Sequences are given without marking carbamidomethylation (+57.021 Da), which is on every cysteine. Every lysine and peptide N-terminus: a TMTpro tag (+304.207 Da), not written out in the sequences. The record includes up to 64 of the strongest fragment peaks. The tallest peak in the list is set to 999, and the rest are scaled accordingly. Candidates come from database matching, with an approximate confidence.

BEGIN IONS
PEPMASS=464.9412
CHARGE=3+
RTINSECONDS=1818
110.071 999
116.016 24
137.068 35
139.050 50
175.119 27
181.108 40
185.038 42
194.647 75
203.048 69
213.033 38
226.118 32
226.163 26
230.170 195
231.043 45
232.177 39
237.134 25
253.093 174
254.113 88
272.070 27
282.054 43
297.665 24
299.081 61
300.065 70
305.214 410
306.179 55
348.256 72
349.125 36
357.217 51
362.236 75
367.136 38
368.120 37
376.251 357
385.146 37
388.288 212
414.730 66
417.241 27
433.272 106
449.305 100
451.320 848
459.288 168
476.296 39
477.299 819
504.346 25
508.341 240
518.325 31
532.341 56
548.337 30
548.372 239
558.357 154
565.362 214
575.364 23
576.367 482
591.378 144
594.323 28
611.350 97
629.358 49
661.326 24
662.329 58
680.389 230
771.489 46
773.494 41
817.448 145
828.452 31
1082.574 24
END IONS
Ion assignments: y1 at 451.320; y1++ at 226.163; y2 at 565.362; y3 at 680.389; y4 at 817.448; y5+++ at 306.179; b1 at 376.251; b2 at 477.299; b3 at 576.367; b4++ at 357.217; b5 at 828.452; b5++ at 414.730; y2-NH3 at 548.337; b2-H2O at 459.288; b3-H2O at 558.357; a1 at 348.256; a2 at 449.305; a3 at 548.372; internal-VH at 237.134; internal-HD at 253.093; internal-HDN at 367.136; imm H at 110.071; tag ion at 305.214
Best candidate: ATVHDNK 0.99
PTMs: only the fixed ones
Chemical formula: C48[13C]14H103N13[15N]4O18
Monoisotopic mass: 1391.8018 Da
Error: -0.0 ppm
Matched intensity: 70%
Cleavages seen: 6 of 6
Protein: Filamin-B (Flnb, Q80X90)
Measured neutral mass: 1391.802 Da
Order not fixed by the main ion series: none

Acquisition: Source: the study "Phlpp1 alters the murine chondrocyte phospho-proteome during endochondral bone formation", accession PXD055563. Biological source: Mus musculus. Conditions of this sample: material: chondrocytes; extract: total protein (unenriched); fraction: 04. Cleaved with trypsin. The mass spectrometer was Orbitrap Fusion Lumos.